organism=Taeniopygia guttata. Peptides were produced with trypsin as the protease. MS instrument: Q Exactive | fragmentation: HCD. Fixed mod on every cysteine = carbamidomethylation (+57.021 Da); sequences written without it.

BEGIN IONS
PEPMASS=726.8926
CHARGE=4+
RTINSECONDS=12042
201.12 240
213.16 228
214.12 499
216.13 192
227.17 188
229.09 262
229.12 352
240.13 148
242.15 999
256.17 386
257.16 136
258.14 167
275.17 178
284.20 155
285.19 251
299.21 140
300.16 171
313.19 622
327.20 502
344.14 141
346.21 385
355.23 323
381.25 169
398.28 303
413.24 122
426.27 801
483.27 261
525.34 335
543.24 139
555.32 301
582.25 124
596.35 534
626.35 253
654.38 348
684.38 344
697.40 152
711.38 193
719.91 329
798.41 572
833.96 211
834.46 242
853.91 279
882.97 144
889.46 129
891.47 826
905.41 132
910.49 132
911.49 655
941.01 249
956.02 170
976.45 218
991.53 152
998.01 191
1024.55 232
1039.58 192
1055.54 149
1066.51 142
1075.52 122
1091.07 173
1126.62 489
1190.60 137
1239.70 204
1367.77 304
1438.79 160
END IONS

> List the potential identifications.
VAAALVEAANNVDDLAGALSKLSDLHAQK
Match confidence: 99%

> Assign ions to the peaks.
201.12 = LS internal | 213.16 = LV internal | 214.12 = NV internal | 216.13 = SK internal | 229.09 = NN internal | 229.12 = VE internal | 242.15 = b3 | 256.17 = AAL internal | 257.16 = y2-H2O | 258.14 = y2-NH3 | 275.17 = y2 | 284.20 = ALV internal | 285.19 = a4 | 313.19 = b4 | 327.20 = AAAL internal | 344.14 = DDL internal | 346.21 = y3 | 355.23 = AALV internal | 398.28 = a5 | 413.24 = ALVE internal | 426.27 = b5 | 483.27 = y4 | 525.34 = b6 | 596.35 = y5 | 654.38 = b7 | 684.38 = y13^2+ | 711.38 = y6 | 719.91 = y14^2+ | 798.41 = y7 | 833.96 = y16^2+ | 834.46 = y16^2+ 13C | 882.97 = y17-NH3^2+ | 891.47 = y17^2+ | 910.49 = b10 | 911.49 = y8 | 941.01 = y18^2+ | 1024.55 = b11 | 1039.58 = y9 | 1126.62 = y10 | 1190.60 = y23^2+ | 1239.70 = y11 | 1367.77 = y13 | 1438.79 = y14